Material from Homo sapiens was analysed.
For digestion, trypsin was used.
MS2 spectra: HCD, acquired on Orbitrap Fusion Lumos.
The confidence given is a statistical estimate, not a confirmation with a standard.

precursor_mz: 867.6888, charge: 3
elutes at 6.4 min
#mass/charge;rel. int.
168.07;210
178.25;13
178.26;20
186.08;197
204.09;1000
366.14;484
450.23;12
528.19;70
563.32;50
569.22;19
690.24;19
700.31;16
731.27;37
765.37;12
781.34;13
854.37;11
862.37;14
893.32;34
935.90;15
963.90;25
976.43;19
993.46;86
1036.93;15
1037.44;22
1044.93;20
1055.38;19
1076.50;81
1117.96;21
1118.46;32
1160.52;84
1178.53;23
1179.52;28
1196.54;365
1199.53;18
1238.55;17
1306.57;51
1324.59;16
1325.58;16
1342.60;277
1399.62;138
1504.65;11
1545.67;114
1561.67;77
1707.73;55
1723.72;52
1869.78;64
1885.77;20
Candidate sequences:
- N(HexNAc4Hex4Fuc1)NSDISSTR at M+1 (strong, 90%)
Modifications: an N-glycan of composition HexNAc4Hex4Fuc1 on N1
Matched intensity: 80%
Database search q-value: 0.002
From protein: Immunoglobulin heavy constant mu (IGHM, P01871)
Residues: 46-54
Organism: Homo sapiens
Ions assigned: 168.07 = ox HexNAc-2H2O; 186.08 = ox HexNAc-H2O; 204.09 = ox HexNAc; 366.14 = ox HexHexNAc; 450.23 = y4; 528.19 = ox Hex2HexNAc; 563.32 = y5; 700.31 = Y2^2; 765.37 = y7; 781.34 = Y3^2; 862.37 = Y4^2; 993.46 = Y0; 1196.54 = Y1; 1342.60 = Y1+Fuc; 1399.62 = Y2; 1545.67 = Y2+Fuc; 1561.67 = Y3; 1723.72 = Y4; 1885.77 = Y5